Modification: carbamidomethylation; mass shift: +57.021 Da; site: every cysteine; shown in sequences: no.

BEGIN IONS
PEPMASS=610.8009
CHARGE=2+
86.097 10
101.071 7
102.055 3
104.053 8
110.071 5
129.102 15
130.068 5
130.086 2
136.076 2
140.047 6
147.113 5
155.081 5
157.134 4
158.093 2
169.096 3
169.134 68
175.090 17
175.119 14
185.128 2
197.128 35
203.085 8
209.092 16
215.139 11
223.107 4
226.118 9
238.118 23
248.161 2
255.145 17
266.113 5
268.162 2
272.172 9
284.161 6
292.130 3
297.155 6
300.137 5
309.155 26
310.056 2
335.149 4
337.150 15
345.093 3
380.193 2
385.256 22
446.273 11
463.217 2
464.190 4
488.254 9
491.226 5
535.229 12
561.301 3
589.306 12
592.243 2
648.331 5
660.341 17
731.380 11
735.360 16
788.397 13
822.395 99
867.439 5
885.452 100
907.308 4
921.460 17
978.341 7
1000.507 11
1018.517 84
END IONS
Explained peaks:
y1 175.119
y4 446.273
y5 561.301
y6 648.331
y7 735.360
y8 822.395
y9 921.460
y10 1018.517
b2 203.085
b3 300.137
y1-NH3 158.093
y10-H2O 1000.507
a2 175.090
internal PVS 284.161
imm L/I 86.097
imm M 104.053
Best match: MAPVSSSDSALR
How sure: confident
Modifications: none; Formula: C49H85N15O19S; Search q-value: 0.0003; Protein's organism: Nematostella vectensis; Measured neutral mass: 1219.587 Da

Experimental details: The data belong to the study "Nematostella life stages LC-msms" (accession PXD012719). Sample origin: Nematostella vectensis. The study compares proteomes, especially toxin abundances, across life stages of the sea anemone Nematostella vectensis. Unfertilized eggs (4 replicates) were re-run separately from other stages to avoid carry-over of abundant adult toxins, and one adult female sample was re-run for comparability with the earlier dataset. The digestion used trypsin. The mass spectrometer used for acquisition was Q Exactive. Fragment peaks have been charge-reduced to 1+ wherever their charge could be determined.